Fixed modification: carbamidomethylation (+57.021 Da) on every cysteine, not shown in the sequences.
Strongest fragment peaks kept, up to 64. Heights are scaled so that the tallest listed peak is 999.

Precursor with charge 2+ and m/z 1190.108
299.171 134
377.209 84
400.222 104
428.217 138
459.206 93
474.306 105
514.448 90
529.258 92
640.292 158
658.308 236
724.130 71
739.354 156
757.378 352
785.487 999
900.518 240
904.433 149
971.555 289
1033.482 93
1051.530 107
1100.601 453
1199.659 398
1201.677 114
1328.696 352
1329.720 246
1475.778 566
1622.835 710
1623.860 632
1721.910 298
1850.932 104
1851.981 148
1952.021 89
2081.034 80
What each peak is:
  474.31 y4
  785.49 y7 +PTL
  900.52 y8 +D
  971.56 y9 +A
  1100.60 y10 +E
  1199.66 y11 +V
  1328.70 y12 +E
  1475.78 y13 +F
  1622.84 y14 +F
  1721.91 y15 +V
  1850.93 y16 +E
  1952.02 y17 +T
  2081.03 y18 +E
  299.17 b4
  428.22 b5 +E
  529.26 b6 +T
  658.31 b7 +E
  757.38 b8 +V
  904.43 b9 +F
  1051.53 b10 +F
  640.29 b7-H2O
  739.35 b8-H2O
  1033.48 b10-H2O
  400.22 a5
  459.21 internal VETE
First choice: AAGVETEVFFEVEADPTLSIVR
Est. probability: 0.99
Elemental formula: C107H167N25O36
Intensity explained: 82%
Bonds covered: 13 of 21
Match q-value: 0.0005
Protein's organism: Escherichia coli
Precursor neutral mass: 2378.201 Da
Residues the ladder does not order: A1-V4, P16-L18, S19-R22

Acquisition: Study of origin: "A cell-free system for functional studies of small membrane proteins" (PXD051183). organism=Escherichia coli. Conditions of this sample: extract: anti-FLAG magnetic bead pull-down. The proteins were cleaved with trypsin. These spectra were measured on Orbitrap Exploris 480.